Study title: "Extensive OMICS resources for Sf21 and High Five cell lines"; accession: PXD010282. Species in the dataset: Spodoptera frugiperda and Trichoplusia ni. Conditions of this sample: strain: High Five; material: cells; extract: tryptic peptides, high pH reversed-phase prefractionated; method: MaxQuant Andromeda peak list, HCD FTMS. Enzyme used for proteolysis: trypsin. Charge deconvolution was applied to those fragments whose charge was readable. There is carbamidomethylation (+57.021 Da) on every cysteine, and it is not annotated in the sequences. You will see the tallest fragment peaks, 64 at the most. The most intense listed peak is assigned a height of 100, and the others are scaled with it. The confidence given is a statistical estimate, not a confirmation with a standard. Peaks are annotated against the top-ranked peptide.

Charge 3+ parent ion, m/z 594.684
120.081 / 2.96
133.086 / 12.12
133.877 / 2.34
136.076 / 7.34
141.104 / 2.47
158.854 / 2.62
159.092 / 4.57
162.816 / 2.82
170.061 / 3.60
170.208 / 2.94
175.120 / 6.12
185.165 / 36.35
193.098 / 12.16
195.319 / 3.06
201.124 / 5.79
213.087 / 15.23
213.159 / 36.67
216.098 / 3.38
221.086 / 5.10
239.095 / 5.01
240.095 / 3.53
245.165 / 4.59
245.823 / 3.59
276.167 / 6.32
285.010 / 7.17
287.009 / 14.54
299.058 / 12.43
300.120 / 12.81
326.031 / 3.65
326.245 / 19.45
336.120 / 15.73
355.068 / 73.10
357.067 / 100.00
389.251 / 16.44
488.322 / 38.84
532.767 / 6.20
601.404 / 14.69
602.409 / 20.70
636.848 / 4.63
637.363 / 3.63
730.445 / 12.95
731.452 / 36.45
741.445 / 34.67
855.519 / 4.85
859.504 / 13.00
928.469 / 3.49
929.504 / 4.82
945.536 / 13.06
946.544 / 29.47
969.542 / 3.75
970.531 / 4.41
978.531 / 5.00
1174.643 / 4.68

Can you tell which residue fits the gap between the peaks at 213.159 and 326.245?
The gap comes to 113.086. The residue that fits is leucine or isoleucine (L/I), residue mass 113.084.

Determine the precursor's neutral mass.
By the relation M = (m/z − 1.00728) × 3, M is 1781.030 Da.

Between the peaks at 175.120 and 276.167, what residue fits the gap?
The distance between the peaks is 101.047, which fits the residue mass of threonine (T), 101.048.

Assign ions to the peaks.
175.120 [y1 +R], 276.167 [y2 +T], 389.251 [y3 +L], 488.322 [y4 +V], 601.404 [y5 +I], 730.445 [y6 +E], 945.536 [y8 +SQ], 213.159 [b2 +VI], 326.245 [b3 +L], 185.165 [a2], 300.120 [internal SPD]

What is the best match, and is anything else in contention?
VILVSPDISQEIVLTR (99%)

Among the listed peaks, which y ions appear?
y1, y2, y3, y4, y5, y6 and y8.